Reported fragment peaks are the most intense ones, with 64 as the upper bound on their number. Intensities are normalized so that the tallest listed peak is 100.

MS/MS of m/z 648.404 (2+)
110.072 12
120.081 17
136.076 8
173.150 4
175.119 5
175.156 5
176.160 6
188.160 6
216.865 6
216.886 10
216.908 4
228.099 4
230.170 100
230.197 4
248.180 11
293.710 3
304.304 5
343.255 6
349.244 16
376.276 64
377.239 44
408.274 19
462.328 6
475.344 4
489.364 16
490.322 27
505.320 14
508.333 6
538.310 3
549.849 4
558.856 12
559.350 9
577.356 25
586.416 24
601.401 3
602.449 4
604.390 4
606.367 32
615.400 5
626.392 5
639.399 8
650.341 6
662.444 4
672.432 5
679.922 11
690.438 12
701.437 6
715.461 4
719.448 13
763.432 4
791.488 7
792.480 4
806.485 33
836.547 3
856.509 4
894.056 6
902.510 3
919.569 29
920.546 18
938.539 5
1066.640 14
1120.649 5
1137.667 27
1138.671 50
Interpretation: (tmt)-FLSITEK(tmt) - 55% / (tmt)-FLSLTEK(tmt) - 40%
Precursor neutral mass: 1294.793 Da
Identified fragments under the best match: imm. F = 120.081, cleaved tag = 230.170, a1 = 349.244, y1 = 376.276, b1 = 377.239, a2 = 462.328, b2 = 490.322, y2 = 505.320, b3-H2O = 559.350, b3 = 577.356, y3 = 606.367, precursor-H2O++ = 639.399, a4 = 662.444, b4-H2O = 672.432, b4 = 690.438, y4-H2O = 701.437, y4 = 719.448, b5 = 791.488, y5 = 806.485, b6-H2O = 902.510, y6 = 919.569

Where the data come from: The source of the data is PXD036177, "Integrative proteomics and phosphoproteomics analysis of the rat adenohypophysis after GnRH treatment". Taxon: Rattus norvegicus. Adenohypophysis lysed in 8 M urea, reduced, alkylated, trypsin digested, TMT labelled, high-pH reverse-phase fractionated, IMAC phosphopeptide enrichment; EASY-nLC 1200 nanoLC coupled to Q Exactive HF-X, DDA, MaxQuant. Experimental condition: material: adenohypophysis; multiplexed conditions: negative control and GnRH (gonadorelin) treated. Peptides were generated by digestion with trypsin. Which fragmentation method? HCD.